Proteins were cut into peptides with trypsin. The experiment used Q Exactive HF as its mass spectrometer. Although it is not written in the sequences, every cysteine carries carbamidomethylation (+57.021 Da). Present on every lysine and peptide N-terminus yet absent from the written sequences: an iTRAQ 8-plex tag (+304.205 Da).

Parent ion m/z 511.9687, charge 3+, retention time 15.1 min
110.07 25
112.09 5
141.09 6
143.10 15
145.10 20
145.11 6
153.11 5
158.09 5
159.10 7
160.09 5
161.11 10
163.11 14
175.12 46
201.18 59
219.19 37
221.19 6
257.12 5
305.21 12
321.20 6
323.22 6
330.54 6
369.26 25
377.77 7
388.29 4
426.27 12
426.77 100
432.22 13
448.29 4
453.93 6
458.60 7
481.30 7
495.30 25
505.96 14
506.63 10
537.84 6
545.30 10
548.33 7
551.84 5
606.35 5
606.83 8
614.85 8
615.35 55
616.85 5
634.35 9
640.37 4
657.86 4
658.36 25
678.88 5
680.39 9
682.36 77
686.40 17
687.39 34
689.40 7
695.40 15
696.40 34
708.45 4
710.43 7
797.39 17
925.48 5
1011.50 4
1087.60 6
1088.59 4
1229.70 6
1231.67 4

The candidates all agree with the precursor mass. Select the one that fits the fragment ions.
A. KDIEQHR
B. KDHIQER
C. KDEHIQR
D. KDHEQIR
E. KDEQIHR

Candidate B.

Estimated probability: 95%
Ions assigned:
110.07 → H immonium
112.09 → R-17 immonium
158.09 → y1-17
175.12 → y1
305.21 → whole tag
369.26 → b1^2
426.77 → b2^2
432.22 → y3
495.30 → b3^2
505.96 → precursor-18^3
545.30 → y4
551.84 → b4^2
680.39 → b6^2
682.36 → y5
797.39 → y6